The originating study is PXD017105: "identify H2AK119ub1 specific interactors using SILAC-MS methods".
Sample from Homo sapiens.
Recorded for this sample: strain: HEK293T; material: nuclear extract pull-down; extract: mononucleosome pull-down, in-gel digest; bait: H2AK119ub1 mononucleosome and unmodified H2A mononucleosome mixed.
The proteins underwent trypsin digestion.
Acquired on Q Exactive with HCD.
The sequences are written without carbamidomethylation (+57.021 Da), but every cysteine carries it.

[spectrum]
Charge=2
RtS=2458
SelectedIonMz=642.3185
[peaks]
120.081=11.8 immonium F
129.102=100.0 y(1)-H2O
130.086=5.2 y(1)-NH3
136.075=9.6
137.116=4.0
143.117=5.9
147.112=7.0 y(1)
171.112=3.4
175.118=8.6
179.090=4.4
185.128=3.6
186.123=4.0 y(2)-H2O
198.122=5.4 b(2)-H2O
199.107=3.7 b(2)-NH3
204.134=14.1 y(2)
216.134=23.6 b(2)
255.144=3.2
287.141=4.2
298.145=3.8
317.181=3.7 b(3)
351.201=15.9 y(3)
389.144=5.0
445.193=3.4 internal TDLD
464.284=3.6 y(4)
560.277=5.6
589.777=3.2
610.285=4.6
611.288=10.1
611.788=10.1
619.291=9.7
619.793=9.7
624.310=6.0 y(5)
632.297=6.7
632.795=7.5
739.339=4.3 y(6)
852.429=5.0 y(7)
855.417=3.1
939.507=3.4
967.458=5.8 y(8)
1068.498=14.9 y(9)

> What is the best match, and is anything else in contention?
SKTDLDCIFGK
Confidence in the match: 0.99

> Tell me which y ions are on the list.
y1, y2, y3, y4, y5, y6, y7, y8 and y9.

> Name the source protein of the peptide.
PIN2/TERF1-interacting telomerase inhibitor 1 (PINX1, Q96BK5), residues 139 to 149.